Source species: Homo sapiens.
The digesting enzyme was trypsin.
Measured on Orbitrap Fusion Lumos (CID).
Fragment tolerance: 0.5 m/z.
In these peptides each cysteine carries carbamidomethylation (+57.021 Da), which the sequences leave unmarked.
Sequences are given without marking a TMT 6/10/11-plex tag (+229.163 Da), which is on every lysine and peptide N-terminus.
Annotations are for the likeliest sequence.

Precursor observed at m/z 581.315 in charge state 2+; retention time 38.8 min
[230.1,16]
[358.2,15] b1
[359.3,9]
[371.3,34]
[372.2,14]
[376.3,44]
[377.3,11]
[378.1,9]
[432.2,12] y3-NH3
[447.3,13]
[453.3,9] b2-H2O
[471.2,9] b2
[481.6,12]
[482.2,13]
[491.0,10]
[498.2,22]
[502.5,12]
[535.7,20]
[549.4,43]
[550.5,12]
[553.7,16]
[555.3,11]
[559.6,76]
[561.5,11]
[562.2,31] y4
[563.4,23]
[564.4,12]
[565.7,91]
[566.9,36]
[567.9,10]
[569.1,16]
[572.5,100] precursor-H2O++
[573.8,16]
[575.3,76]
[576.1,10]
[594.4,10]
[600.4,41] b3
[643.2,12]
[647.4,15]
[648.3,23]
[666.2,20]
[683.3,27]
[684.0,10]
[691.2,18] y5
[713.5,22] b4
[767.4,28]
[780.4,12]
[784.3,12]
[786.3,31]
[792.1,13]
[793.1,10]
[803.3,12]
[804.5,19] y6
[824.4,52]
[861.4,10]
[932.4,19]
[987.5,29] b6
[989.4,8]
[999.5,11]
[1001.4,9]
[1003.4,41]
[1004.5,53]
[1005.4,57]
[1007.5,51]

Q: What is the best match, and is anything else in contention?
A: QIEICNR (prob. 0.98)

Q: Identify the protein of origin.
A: Nesprin-2 (SYNE2, Q8WXH0), residues 1271 to 1277.

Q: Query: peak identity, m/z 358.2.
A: m/z 358.2, ion b1, the first residue (Q), charge 1+.

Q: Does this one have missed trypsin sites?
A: Count: 0.

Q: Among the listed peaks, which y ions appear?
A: y4, y5 and y6.